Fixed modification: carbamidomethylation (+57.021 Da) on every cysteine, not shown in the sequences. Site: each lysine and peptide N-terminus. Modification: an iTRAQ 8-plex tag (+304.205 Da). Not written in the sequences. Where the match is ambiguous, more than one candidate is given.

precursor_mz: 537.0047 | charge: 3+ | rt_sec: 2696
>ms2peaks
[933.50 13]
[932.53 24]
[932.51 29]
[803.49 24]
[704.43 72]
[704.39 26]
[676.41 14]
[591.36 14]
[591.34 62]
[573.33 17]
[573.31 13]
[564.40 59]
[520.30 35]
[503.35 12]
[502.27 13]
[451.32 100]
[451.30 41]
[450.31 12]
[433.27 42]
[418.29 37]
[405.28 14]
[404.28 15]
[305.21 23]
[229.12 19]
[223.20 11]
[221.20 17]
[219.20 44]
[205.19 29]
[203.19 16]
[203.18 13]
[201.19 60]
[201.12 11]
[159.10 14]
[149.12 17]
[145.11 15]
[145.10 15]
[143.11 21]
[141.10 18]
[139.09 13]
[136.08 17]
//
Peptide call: QSALVELLK
How sure: very high
Elemental formula: C59[13C]14H129N17[15N]2O20; Neutral mass: 1607.992 Da
What each peak is: 305.21 is intact tag, 405.28 is a1, 433.27 is b1, 451.32 is y1, 520.30 is b2, 564.40 is y2, 573.33 is b3-H2O, 591.34 is b3, 704.43 is b4, 803.49 is b5, 932.53 is b6

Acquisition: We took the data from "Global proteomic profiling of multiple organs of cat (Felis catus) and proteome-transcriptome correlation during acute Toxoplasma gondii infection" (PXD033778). The biological source of the sample is Felis catus. Sample conditions: time: 7 days post-infection. The digesting enzyme was trypsin. MS/MS acquired on TripleTOF 5600.